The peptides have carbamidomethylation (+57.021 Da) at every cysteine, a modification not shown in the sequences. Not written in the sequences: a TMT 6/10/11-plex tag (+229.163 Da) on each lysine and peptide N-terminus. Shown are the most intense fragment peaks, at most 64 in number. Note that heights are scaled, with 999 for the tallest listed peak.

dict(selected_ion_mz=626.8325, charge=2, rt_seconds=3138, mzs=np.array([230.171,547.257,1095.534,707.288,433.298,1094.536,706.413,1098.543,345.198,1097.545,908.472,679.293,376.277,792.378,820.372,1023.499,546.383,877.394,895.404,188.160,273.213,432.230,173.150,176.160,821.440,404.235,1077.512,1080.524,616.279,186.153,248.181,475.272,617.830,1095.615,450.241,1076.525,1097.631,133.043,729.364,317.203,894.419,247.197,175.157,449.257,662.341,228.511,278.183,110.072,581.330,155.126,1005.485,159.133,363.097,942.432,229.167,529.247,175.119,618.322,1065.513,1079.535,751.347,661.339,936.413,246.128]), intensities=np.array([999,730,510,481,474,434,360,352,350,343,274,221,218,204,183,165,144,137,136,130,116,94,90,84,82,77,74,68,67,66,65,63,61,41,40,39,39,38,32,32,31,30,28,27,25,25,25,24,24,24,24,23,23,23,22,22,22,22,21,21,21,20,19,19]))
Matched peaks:
mz,ion
376.277,y1 +K
433.298,y2 +G
546.383,y3 +I
706.413,y4 +C
821.440,y5 +D
908.472,y6 +S
345.198,b1 +D
432.230,b2 +S
547.257,b3 +D
707.288,b4 +C
820.372,b5 +I
877.394,b6 +G
529.247,b3-H2O
317.203,a1
404.235,a2
679.293,a4
792.378,a5
617.830,precursor-H2O^2
618.322,precursor-NH3^2
363.097,int. SDC
133.043,C(cam) immonium
230.171,cleaved tag
Rank 1: DSDCIGK
Estimated confidence: 99%
Modified residues: only the fixed ones
Formula: C46[13C]8H91N11[15N]2O18S
Mass error: -2.4 ppm
Bond coverage: 6 of 6
Protein: Tryptophan--tRNA ligase, cytoplasmic (WRS1, Q12109)
Residues: 217-223
Protein's organism: Saccharomyces cerevisiae
Cleavage: one end was not made by the enzyme

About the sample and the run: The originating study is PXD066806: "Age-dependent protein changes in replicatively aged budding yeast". Derived from Saccharomyces cerevisiae. The sample: strain: BY4743 (diploid); material: isolated nuclei. Enzymatic digestion was performed using trypsin. Run on Q Exactive.